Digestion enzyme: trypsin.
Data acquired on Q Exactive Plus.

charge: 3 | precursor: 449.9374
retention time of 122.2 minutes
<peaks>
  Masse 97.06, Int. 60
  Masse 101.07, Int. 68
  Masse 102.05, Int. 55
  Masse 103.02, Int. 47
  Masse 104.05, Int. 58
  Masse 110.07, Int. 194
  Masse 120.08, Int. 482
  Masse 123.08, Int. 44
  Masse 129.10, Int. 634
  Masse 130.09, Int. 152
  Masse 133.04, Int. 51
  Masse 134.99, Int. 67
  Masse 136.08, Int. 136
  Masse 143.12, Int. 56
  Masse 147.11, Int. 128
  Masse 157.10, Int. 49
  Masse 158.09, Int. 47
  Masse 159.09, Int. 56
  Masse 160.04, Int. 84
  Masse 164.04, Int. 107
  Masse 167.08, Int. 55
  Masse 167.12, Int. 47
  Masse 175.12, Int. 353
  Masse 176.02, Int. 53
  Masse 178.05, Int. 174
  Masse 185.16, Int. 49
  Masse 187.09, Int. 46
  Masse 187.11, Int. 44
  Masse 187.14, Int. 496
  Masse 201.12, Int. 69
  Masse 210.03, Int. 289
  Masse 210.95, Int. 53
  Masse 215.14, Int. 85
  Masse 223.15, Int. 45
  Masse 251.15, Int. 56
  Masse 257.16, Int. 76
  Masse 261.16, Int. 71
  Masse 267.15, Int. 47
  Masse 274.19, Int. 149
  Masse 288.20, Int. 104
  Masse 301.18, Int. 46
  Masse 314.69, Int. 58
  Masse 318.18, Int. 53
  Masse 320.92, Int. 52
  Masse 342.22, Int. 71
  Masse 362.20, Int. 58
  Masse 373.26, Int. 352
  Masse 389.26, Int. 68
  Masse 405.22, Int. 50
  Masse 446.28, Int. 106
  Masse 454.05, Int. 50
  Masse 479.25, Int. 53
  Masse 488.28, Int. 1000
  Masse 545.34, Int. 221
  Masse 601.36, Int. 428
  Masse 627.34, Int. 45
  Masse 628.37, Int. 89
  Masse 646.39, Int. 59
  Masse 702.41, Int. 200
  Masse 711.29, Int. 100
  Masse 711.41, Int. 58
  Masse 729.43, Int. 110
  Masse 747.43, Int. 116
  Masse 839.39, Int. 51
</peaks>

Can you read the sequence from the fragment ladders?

At charge 3+, a precursor m/z of 449.9374 gives a neutral mass of 1346.790 Da.

y series, read from the C-terminus, starting from water plus a proton (19.018):
y1 175.12: +156.10 = R
y2 274.19: +99.07 = V
y3 373.26: +99.07 = V
y4 488.28: +115.02 = D
y5 601.36: +113.08 = L/I
y6 702.41: +101.05 = T
What remains between the final y ion and the whole peptide (MH+)? 645.39 = a stretch of undetermined residues

b ions in order from the N-terminus, measured from a proton (1.007):
b? 389.26: +388.25 = a stretch of undetermined residues
b? 446.28: +57.02 = G
b? 545.34: +99.06 = V
b? 646.39: +101.05 = T
b? 747.43: +101.04 = T

Partial sequence: <gap 388.25>GVTTLDVVR. Each L may be isoleucine.

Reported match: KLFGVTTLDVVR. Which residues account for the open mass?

KLF accounts for the 388.25 gap (calc. 388.247).
Total: 1346.792 Da calculated, 1346.790 Da from the precursor.

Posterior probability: 99%
Fragment matches:
* 120.08 = imm. F
* 129.10 = internal GV-CO
* 157.10 = internal GV
* 158.09 = y1-NH3
* 175.12 = y1
* 187.14 = internal TL-CO
* 201.12 = internal VT
* 215.14 = internal TL
* 257.16 = y2-NH3
* 261.16 = internal LF
* 274.19 = y2
* 301.18 = y5(2+)
* 314.69 = b6-H2O(2+)
* 318.18 = internal LFG
* 373.26 = y3
* 389.26 = b3
* 446.28 = b4
* 488.28 = y4
* 545.34 = b5
* 601.36 = y5
* 628.37 = b6-H2O
* 646.39 = b6
* 702.41 = y6
* 729.43 = b7-H2O
* 747.43 = b7